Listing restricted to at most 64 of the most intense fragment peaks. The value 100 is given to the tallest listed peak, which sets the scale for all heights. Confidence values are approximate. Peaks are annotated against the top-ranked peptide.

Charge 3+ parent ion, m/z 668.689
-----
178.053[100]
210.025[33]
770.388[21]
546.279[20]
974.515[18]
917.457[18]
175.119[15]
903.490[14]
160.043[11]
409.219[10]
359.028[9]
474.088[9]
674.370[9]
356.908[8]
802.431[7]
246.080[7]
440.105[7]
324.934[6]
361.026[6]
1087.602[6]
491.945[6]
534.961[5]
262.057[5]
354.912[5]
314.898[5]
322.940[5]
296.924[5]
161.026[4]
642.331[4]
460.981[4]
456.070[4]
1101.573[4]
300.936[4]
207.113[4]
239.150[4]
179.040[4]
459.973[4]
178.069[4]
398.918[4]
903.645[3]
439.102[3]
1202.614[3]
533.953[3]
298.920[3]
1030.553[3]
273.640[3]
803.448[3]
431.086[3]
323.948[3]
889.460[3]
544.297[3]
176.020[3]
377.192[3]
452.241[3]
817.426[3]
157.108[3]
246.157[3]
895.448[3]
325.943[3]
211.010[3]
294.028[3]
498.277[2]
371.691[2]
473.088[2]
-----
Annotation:
175.119: y_1
246.157: y_2
409.219: y_3
546.279: y_4
273.640: y_4^2+
674.370: y_5
802.431: y_6
903.490: y_7
452.241: y_7^2+
974.515: y_8
1087.602: y_9
544.297: y_9^2+
498.277: b_4
642.331: b_6
770.388: b_7
917.457: b_8
1030.553: b_9
1101.573: b_10
1202.614: b_11
157.108: y_1-18
377.192: b_7-17^2+
889.460: a_8
Possible peptides:
#1 RQNVGSQFLATQKHYAR | 0.99
Share of listed intensity explained: 36%; Bonds covered: 12 of 16; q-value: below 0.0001; Organism: Leishmania tarentolae; Precursor neutral mass: 2003.045 Da; Order taken from the database: R1-V4, G5-S6

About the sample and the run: The study covers Leishmania tarentolae and Trypanosoma cruzi cruzi. Protease for the digest: trypsin. Precursors were fragmented using HCD; instrument: Q Exactive.